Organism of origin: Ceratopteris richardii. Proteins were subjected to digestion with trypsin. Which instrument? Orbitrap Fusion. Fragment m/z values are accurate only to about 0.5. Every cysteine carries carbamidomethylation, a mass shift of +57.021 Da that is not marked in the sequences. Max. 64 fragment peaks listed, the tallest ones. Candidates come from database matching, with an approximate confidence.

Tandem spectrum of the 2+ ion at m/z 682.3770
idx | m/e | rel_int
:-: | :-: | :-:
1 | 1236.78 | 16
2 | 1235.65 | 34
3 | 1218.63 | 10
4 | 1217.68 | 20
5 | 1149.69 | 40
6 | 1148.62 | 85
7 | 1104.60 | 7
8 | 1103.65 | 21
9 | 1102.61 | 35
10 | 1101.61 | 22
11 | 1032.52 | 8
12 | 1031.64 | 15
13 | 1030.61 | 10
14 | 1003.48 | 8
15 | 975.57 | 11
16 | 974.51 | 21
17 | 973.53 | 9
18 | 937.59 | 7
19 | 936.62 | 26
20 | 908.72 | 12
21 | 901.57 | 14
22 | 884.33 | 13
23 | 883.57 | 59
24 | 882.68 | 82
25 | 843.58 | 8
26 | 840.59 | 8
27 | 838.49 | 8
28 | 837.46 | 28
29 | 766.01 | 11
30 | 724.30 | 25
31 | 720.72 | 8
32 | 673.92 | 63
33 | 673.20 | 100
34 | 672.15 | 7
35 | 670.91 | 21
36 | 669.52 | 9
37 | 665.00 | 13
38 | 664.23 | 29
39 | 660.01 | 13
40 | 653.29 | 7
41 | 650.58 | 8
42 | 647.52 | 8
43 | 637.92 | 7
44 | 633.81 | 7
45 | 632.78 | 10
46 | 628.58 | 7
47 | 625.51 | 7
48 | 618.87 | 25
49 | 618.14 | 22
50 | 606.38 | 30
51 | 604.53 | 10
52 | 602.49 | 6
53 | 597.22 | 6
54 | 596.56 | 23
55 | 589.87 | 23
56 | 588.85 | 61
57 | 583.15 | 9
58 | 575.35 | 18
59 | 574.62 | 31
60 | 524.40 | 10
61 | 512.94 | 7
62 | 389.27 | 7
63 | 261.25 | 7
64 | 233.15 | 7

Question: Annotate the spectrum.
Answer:
673.20  precursor-18^2
1148.62  y(10)
1149.69  y(10)+i
1235.65  y(11)
574.62  y(10)^2
837.46  y(7)
936.62  y(8)
724.30  y(6)
1217.68  b(11)
1236.78  y(11)+i
524.40  y(4)
840.59  b(8)
838.49  y(7)+i
1003.48  b(9)
1104.60  b(10)
937.59  y(8)+i
653.29  y(5)

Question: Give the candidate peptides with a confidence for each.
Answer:
* KSPDVIAEYTLK, 99%

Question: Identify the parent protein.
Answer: Fructose-bisphosphate aldolase (KP509_01G019500, A0A8T2VMJ6), residues 274 to 285.

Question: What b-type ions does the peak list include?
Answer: b8, b9, b10 and b11.